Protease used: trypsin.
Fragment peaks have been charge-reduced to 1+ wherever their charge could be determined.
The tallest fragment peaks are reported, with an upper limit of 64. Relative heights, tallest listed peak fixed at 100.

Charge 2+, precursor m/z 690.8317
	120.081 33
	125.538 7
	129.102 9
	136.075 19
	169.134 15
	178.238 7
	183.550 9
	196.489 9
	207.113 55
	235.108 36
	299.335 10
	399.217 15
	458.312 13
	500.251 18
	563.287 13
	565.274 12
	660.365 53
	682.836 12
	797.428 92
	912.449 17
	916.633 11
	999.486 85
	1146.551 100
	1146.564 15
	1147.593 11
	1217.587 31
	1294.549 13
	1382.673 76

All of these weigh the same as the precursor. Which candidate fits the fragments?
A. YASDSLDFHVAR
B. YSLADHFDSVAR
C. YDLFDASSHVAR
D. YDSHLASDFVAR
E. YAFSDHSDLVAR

Candidate E: YAFSDHSDLVAR.

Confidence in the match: confident
Peak annotations:
| m/z | ion |
|---|---|
| 120.081 | immonium F |
| 136.075 | immonium Y |
| 207.113 | a2+ |
| 235.108 | b2+ |
| 399.217 | y7++ |
| 458.312 | y4+ |
| 500.251 | y9++ |
| 565.274 | y10-NH3++ |
| 660.365 | y6+ |
| 797.428 | y7+ |
| 912.449 | y8+ |
| 999.486 | y9+ |
| 1146.551 | y10+ |
| 1217.587 | y11+ |